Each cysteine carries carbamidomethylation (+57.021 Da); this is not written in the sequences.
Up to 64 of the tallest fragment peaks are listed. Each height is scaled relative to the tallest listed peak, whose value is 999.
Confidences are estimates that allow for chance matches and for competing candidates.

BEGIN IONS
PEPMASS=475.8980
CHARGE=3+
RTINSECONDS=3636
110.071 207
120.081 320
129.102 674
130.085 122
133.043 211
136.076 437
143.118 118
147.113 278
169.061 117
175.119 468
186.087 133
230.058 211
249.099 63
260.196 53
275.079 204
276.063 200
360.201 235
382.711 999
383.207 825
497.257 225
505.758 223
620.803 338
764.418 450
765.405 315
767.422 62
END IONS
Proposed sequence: GQTEFGTRCEIK, probability 90%
Modifications: only the fixed ones | Intensity explained: 33% | Source protein: Aspartyl/glutamyl-tRNA(Asn/Gln) amidotransferase subunit B (gatB, Q88PC0) | Protein positions: 204-215 | Organism: Pseudomonas putida | Measured neutral mass: 1424.672 Da
Ions assigned: imm F (120.08), y1-H2O (129.10), y1-NH3 (130.09), imm C(cam) (133.04), y1 (147.11), b2-NH3 (169.06), b2 (186.09), y2 (260.20), y8²⁺ (505.76), y10²⁺ (620.80)

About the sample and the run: The sample is from Pseudomonas putida KT2440. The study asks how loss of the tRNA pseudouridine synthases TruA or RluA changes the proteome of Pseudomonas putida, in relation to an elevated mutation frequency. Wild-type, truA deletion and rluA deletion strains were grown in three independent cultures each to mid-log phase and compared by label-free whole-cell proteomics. Proteins were cut into peptides with trypsin. Note that the instrument was LTQ Orbitrap XL.